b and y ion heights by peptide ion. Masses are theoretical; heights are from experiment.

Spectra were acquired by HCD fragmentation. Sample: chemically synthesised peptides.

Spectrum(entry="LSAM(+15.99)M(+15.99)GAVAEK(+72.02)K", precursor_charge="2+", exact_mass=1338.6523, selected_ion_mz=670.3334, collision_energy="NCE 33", peak_mz=[147.113, 272.160, 347.229, 419.196, 476.271, 534.757, 547.309, 570.275, 613.791, 646.377, 717.414, 774.436, 921.471, 1068.506, 1226.576], h=[79, 15, 84, 9, 24, 18, 78, 17, 11, 56, 20, 100, 75, 12, 15], assignment=["y1+", "b3+", "y2+", "b4+", "y3+", "y9++", "y4+", "y10++", "y11++", "y5+", "y6+", "y7+", "y8+", "y9+", "y11+"])

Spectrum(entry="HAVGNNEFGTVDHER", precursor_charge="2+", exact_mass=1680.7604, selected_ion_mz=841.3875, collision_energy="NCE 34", peak_mz=[175.119, 209.103, 308.172, 441.220, 813.385, 960.453, 1089.496, 1374.603, 1473.672], h=[42, 100, 13, 50, 17, 20, 12, 26, 26], assignment=["y1+", "b2+", "b3+", "y3+", "y7+", "y8+", "y9+", "y12+", "y13+"])

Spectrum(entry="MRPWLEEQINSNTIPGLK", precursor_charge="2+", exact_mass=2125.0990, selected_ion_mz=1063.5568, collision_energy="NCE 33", peak_mz=[147.113, 260.197, 288.149, 317.218, 414.271, 1183.593, 1297.636, 1712.842], h=[23, 10, 7, 10, 100, 7, 8, 9], assignment=["y1+", "y2+", "b2+", "y3+", "y4+", "b9+", "b10+", "b14+"])

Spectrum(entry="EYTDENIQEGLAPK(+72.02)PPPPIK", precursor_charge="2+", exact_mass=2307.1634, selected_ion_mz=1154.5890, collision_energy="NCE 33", peak_mz=[147.113, 293.113, 357.250, 454.302, 509.188, 551.355, 648.408, 945.577, 1016.614, 1186.719, 1315.762], h=[10, 5, 7, 48, 5, 28, 100, 19, 13, 8, 6], assignment=["y1+", "b2+", "y3+", "y4+", "b4+", "y5+", "y6+", "y8+", "y9+", "y11+", "y12+"])

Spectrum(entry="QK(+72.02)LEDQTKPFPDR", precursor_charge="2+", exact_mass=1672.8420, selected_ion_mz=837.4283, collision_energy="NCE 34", peak_mz=[175.119, 290.146, 329.182, 387.199, 442.266, 534.267, 552.278, 616.799, 631.320, 673.341, 686.336, 759.415, 773.399, 860.462, 988.521, 1103.548, 1232.591, 1345.675], h=[52, 5, 37, 31, 7, 7, 6, 4, 100, 3, 5, 20, 49, 20, 26, 21, 32, 36], assignment=["y1+", "y2+", "b2+", "y3+", "b3+", "y4+", "y9++", "y10++", "y5+", "y11++", "b5+", "y6+", "y12++", "y7+", "y8+", "y9+", "y10+", "y11+"])